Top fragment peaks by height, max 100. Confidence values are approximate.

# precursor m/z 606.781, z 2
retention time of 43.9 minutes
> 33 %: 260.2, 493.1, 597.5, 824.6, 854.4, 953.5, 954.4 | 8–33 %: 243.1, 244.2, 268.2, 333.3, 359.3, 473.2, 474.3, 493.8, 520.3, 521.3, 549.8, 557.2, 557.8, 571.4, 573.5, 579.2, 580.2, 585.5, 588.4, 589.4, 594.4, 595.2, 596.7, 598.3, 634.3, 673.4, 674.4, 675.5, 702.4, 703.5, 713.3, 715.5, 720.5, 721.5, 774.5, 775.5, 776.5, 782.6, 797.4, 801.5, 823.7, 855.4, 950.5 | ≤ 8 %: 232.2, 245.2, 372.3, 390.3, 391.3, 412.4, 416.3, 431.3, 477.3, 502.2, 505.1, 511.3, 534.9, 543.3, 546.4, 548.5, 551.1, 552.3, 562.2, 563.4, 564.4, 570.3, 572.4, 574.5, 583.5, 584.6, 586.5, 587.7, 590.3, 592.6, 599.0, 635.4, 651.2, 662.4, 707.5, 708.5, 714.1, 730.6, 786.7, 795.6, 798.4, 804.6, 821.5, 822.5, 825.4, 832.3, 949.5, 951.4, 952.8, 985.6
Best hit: VC[Carbamidomethyl]VGYEDGSVK
How sure: almost certain
Alternatives: none
PTMs: carbamidomethylation on C2 | Elemental formula: C51H81N13O19S | Share of listed intensity explained: 37% | Bond coverage: 7 of 10 | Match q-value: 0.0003 | Observed mass: 1211.547 Da
Fragment matches: y9 at 953.5, y8 at 854.4, parent-H2O 2+ at 597.5, y9 M+1 at 954.4, b2 at 260.2, y8 M+1 at 855.4, b5 at 579.2, b3 at 359.3, y6 at 634.3, y7 at 797.4, y3 at 333.3, y6 M+1 at 635.4, b6 at 708.5, y7 M+1 at 798.4, y4-H2O at 372.3, b4 at 416.3, y4 at 390.3, a2 at 232.2

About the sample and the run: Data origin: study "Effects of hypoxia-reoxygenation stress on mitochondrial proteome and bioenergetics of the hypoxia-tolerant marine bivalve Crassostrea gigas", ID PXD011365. The sample was taken from Magallana gigas. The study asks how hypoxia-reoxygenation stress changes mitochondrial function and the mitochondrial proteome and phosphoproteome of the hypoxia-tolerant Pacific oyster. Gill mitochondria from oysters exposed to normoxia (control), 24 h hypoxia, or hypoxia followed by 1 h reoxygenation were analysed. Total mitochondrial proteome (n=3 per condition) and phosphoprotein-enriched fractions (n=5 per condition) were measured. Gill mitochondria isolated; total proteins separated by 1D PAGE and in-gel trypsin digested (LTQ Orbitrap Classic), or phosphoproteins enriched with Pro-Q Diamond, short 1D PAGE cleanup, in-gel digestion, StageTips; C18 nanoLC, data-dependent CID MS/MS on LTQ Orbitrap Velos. Recorded for this sample: material: gill mitochondria; extract: phosphoprotein-enriched mitochondrial proteins. Digestion protease: trypsin. The method of fragmentation was CID. Expect fragment mass errors of up to 0.5 m/z.